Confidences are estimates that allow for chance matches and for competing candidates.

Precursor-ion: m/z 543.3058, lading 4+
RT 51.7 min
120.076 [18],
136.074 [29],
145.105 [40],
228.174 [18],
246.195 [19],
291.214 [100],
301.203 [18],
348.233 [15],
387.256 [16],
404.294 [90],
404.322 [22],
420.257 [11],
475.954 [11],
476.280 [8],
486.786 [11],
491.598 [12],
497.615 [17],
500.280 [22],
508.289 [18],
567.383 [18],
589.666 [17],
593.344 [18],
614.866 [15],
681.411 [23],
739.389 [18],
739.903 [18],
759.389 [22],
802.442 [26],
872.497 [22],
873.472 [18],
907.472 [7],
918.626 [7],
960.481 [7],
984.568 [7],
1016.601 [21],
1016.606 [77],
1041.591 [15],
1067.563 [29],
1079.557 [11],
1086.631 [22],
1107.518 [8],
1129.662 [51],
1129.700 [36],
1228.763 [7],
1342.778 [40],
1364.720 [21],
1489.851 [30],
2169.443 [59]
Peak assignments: 291.214 (y1+); 404.294 (y2+); 1129.662 (b7+); 1342.778 (b9+); 136.074 (imm. Y); 802.442 (b11++); 681.411 (y4+); 500.280 (b6-NH3++); 1016.601 (b6+); 614.866 (b8++); 1228.763 (b8+)
Possible sequences:
* [+144.1021]-LLK[+144.1021]EEDLVNM[+15.9949]NYLK[+144.1021] [99%]
Mods: an iTRAQ 4-plex tag on the N-terminus, an iTRAQ 4-plex tag on K3, oxidation on M10 and an iTRAQ 4-plex tag on K14; Theoretical neutral mass: 2169.2081 Da; Precursor neutral mass: 2169.194 Da; Residues whose order the peaks leave open: L1-D6

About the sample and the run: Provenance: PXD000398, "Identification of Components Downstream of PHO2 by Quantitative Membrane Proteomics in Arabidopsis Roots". This one is from Arabidopsis thaliana. The sample: material: root; fraction: SCX fraction 48. Protein digestion was performed with trypsin. Data acquired on TripleTOF 5600.